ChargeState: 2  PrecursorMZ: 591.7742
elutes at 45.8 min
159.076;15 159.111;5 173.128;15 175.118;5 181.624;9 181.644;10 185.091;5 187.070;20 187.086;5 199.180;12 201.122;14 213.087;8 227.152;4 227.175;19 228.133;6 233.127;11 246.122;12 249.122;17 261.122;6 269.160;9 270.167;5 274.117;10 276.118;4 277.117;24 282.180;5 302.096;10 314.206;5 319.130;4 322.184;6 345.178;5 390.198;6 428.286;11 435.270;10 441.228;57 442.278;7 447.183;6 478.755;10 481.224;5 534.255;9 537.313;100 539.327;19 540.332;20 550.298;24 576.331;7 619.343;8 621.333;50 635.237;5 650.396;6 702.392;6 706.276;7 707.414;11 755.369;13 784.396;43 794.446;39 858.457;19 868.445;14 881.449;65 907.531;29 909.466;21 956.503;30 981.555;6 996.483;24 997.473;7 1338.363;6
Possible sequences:
#1 GEDPYADLFR: 99%
Formula: C53H75N13O18
Explained intensity: 34%
Protein's organism: Saccharomyces cerevisiae
Precursor neutral mass: 1181.534 Da
Specificity: one end was not made by the enzyme
Residues the ladder does not order: G1-E2
Peak identities: 159.076 (a2) | 175.118 (y1) | 187.070 (b2) | 302.096 (b3) | 322.184 (y2) | 435.270 (y3) | 441.228 (y7²⁺) | 447.183 (DPYA internal) | 550.298 (y4) | 621.333 (y5) | 784.396 (y6) | 881.449 (y7) | 996.483 (y8)

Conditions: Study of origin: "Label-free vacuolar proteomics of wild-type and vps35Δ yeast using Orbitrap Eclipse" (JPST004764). Sample origin: Saccharomyces cerevisiae. The sample: strain: BY4741; material: isolated vacuoles; genotype: wild type; time: stationary phase. Digested with trypsin. Fragmentation: HCD; instrument: Orbitrap Eclipse.